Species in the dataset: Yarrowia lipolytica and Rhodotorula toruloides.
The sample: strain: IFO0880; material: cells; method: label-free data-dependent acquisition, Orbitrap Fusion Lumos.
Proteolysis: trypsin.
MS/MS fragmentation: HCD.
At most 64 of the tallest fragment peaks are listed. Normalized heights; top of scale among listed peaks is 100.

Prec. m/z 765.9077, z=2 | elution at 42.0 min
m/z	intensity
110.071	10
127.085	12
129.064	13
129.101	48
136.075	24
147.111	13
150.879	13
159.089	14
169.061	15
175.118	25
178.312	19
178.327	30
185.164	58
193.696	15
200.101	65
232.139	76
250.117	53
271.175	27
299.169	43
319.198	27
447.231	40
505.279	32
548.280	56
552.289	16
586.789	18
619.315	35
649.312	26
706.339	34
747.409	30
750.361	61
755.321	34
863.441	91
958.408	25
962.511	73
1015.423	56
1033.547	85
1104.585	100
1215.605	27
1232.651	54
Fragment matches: y(1) +K = 147.111, y(6) = 649.312, y(7) +T = 750.361, y(8) +L = 863.441, y(9) +V = 962.511, y(10) +A = 1033.547, y(11) +A = 1104.585, y(12) +Q = 1232.651, b(2) +GA = 129.064, b(3) +A = 200.101, b(4) +V = 299.169, y(1)-H2O = 129.101, y(12)-NH3 = 1215.605, a(4) = 271.175
ID: GAAVQAAVLTGQTSEK
Certainty: 0.99
Modified residues: none
Formula: C64H111N19O24
Theoretical neutral mass: 1529.8049 Da
Explained intensity: 49%
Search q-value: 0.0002
Specificity: one end was not made by the enzyme
Residues whose order the peaks leave open: G1-A2, G11-E15